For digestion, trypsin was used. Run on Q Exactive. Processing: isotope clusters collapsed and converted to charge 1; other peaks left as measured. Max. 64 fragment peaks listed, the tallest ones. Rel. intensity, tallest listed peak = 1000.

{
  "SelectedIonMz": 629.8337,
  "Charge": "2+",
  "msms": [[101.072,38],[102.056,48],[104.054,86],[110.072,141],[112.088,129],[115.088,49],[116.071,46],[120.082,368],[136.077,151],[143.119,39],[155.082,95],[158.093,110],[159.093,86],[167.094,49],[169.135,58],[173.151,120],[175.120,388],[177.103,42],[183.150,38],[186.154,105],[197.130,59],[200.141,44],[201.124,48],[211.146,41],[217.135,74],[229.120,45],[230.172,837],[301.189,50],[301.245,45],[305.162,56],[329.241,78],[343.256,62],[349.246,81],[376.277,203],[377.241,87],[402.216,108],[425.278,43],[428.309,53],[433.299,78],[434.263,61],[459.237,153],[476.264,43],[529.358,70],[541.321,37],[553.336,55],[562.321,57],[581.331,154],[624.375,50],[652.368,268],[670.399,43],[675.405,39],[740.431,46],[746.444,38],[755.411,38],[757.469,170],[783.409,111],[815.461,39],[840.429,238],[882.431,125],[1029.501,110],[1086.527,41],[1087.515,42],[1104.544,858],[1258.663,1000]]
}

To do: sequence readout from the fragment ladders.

The precursor ion (m/z 629.8337, charge 2+) has a neutral mass of 1257.653 Da.

The y-ion series, read from the C-terminus, with a start of 19.018 (water plus a proton):
y1 175.120: +156.102 = R
y(n) 476.264: +301.144 = a gap that this step does not resolve
y(n) 882.431: +406.167 = a gap that this step does not resolve
Remainder from the last y ion to MH+: 376.23 = F with the terminal +229.16

With a proton (1.007) as the starting point, the b ladder from the N-terminus reads:
b1 377.241: +376.234 = F with the terminal +229.16
b2 434.263: +57.022 = G
b3 581.331: +147.068 = F
b4 652.368: +71.037 = A
b5 783.409: +131.041 = M
b6 840.429: +57.020 = G
Delta mass, final b ion to full peptide (MH+ minus water): 400.22 = a gap that this step does not resolve

From b 840.429, y 175.120 and the neutral mass: 244.12 = a gap that may be F + P, or L/I + M (this step gives no order)

From these steps alone: [TMT6plex]-FGFAMG<gap 244.12>R.

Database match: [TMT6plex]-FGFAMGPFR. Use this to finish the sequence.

Gap 244.12 -> PF (244.121)
Total: 1257.653 Da calculated, 1257.653 Da from the precursor.

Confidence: near certain
Peak labels:
- imm. M, 104.054
- imm. R-NH3, 112.088
- imm. F, 120.082
- y1-NH3, 158.093
- y1, 175.120
- whole tag, 230.172
- y2-NH3, 305.162
- a1, 349.246
- b1, 377.241
- y3-NH3, 402.216
- b2, 434.263
- y4-NH3, 459.237
- y4, 476.264
- a3, 553.336
- b3, 581.331
- a4, 624.375
- b4, 652.368
- a5, 755.411
- b5, 783.409
- b6, 840.429
- y8, 882.431
- precursor, 1258.663